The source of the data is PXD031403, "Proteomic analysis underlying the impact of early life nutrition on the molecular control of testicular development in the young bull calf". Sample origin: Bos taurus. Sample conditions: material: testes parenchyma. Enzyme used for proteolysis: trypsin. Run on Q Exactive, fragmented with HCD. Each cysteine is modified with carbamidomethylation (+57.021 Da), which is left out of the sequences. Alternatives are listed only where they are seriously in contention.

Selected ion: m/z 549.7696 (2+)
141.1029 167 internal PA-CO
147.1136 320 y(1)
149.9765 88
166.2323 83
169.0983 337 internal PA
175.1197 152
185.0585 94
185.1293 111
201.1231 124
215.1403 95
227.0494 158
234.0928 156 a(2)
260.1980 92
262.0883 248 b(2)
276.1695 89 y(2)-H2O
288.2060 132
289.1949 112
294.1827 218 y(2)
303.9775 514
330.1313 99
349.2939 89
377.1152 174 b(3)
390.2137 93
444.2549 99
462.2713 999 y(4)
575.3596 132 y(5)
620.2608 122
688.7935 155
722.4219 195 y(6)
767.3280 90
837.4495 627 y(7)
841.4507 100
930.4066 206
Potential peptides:
1) TCDFLPAFK - confident, 99%
PTMs: only the fixed ones
Elemental formula: C51H75N11O14S
Cleavages seen: 6 of 8
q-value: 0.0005
Protein: Serpin B8 (SERPINB8, Q5BIR5)
Protein's organism: Bos taurus